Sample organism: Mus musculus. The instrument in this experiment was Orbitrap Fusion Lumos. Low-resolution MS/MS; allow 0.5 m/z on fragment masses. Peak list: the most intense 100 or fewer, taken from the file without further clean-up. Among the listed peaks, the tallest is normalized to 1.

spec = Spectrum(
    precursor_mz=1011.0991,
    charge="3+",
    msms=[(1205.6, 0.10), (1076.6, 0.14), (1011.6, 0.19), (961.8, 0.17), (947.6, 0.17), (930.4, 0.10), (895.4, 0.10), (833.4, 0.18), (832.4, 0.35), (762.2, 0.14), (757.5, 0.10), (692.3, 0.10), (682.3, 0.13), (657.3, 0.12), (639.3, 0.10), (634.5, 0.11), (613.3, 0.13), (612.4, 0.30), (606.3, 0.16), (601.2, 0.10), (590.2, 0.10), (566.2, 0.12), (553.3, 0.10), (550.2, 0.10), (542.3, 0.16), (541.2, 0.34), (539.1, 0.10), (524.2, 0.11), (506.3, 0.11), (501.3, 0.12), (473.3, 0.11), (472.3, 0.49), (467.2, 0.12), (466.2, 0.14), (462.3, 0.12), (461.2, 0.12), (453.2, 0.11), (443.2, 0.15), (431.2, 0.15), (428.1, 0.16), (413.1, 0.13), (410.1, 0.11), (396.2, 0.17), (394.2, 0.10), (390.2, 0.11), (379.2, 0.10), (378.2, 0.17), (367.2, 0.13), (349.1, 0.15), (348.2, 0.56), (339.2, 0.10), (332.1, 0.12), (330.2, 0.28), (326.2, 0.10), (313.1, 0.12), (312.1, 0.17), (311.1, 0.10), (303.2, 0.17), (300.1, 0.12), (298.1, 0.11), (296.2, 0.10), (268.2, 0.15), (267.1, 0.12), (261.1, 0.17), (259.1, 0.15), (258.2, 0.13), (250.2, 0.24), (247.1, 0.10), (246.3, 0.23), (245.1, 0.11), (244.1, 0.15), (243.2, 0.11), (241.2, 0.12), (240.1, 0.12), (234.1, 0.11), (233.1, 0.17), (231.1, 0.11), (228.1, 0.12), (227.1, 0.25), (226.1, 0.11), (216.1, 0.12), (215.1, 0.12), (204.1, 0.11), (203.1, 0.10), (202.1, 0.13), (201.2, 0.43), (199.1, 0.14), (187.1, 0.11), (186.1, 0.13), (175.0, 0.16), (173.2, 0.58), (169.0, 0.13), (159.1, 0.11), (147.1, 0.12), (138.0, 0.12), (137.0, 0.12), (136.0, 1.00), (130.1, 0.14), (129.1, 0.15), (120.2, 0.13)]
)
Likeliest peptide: SLFLEQSSAGQYTNSDEEDGYAS[Phospho]PEVK
Match confidence: 99%
Mods: phosphorylation on S23; Calculated mass: 3030.2656 Da; Mass error: +3.3 ppm; Explained intensity: 38%; Bonds covered: 7 of 26; Taxon: Mus musculus
Explained peaks: 147.1: y1+, 246.3: y2+, 472.3: y4+, 639.3: y5+, 930.4: y8+, 201.2: b2+, 348.2: b3+, 129.1: y1-H2O+, 541.2: y5-H3PO4+, 612.4: y6-H3PO4+, 832.4: y8-H3PO4+, 947.6: y9-H3PO4+, 1076.6: y10-H3PO4+, 1205.6: y11-H3PO4+, 330.2: b3-H2O+, 173.2: a2+, 120.2: immonium F, 136.0: immonium Y, 473.3: y4+ M+1, 542.3: y5-H3PO4+ M+1, 613.3: y6-H3PO4+ M+1, 833.4: y8-H3PO4+ M+1